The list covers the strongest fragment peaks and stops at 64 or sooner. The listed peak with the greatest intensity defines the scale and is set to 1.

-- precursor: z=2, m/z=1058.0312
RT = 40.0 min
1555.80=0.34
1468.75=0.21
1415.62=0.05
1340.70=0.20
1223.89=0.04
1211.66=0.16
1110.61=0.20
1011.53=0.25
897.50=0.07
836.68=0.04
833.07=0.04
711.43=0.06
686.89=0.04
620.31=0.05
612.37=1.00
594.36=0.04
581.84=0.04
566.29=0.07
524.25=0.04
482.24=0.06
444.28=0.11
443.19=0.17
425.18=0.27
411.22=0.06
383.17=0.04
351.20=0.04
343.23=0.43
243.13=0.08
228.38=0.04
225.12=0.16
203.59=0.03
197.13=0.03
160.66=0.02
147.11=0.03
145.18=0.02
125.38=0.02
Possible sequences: {"[+42.0106]-SLMSVSGAETVNGEVPATPVK": "99%"}
Modified residues: acetylation on the N-terminus; Molecular formula: C90H151N23O33S; Calculated monoisotopic mass: 2114.0565 Da; Explained intensity: 78%; Bonds covered: 13 of 20; Protein match: RELT-like protein 1 (RELL1, Q8IUW5); Position in protein: 244-264; Protein's organism: Homo sapiens; Observed mass: 2114.048 Da; Residues whose order the peaks leave open: S1-L2, M3-V5, G7-A8, G13-E14, P16-A17, P19-V20
Ion assignments: y1 at 147.11; int(VP) at 197.13; b2-H2O at 225.12; b2 at 243.13; y3 at 343.23; b4-H2O at 443.19; y4 at 444.28; y6-H2O at 594.36; y6 at 612.37; y7 at 711.43; y9 at 897.50; y10 at 1011.53; y11 at 1110.61; y12 at 1211.66; y13 at 1340.70; y15 at 1468.75; y16 at 1555.80

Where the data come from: organism=Homo sapiens. Proteins were proteolysed with trypsin. Note that fragmentation was by HCD.